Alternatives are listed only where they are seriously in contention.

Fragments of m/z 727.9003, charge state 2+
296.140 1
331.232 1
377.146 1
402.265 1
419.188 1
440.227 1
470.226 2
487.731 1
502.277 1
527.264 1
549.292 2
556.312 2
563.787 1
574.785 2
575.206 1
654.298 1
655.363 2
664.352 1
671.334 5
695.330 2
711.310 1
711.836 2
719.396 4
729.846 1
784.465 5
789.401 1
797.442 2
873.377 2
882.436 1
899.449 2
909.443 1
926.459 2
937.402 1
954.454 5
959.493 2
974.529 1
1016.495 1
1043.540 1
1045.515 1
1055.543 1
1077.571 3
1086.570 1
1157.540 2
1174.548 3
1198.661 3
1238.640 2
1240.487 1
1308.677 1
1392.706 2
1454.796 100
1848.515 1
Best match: KQLGEDPWVAIAK
Est. probability: 99%
Elemental formula: C67H107N17O19 | Theoretical neutral mass: 1453.7929 Da | Matched intensity: 69% | Neutral mass: 1453.786 Da
Matched peaks: y3 (331.232), y4 (402.265), y7 (784.465), y11 (1198.661), b5 (556.312), b6 (671.334), b8 (954.454), b9++ (527.264), b12 (1308.677), b6-NH3 (654.298), a8 (926.459), precursor-NH3++ (719.396), precursor (1454.796)

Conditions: Digest: trypsin. Acquisition was done on timsTOF Pro.